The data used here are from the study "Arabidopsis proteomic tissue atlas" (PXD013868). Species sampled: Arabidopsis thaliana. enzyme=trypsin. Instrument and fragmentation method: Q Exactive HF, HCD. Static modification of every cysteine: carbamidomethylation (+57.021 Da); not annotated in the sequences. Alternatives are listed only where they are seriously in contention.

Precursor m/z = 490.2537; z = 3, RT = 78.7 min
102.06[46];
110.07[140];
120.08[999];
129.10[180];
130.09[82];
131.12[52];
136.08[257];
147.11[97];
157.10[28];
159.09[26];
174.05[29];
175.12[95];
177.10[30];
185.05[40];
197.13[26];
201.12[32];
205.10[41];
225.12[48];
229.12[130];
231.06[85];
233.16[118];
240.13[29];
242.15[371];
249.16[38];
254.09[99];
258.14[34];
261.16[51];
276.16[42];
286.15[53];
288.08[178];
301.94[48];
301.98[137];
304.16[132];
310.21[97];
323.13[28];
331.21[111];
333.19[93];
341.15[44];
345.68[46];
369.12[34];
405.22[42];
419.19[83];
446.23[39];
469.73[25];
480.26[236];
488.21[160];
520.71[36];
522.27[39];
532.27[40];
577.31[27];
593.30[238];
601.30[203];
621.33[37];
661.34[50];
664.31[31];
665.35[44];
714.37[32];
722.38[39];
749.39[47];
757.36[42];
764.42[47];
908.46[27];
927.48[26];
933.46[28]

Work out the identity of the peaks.
| m/z | ion |
|---|---|
| 102.06 | imm E |
| 110.07 | imm H |
| 120.08 | imm F |
| 129.10 | y1-18 |
| 130.09 | y1-17 |
| 136.08 | imm Y |
| 147.11 | y1 |
| 177.10 | a2 |
| 205.10 | b2 |
| 258.14 | y2-18 |
| 276.16 | y2 |
| 286.15 | b3-18 |
| 304.16 | b3 |
| 405.22 | b4 |
| 661.34 | y11^2+ |
| 665.35 | y5 |
| 764.42 | y6 |
| 927.48 | y7 |
| 933.46 | b8 |

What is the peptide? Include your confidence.
1. FGVTHYVEFIEK (prob. 99%)

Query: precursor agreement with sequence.
Computed m/z 490.2539, giving -0.4 ppm error.

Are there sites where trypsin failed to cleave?
No site was missed.

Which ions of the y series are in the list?
y1, y2, y5, y6, y7 and y11.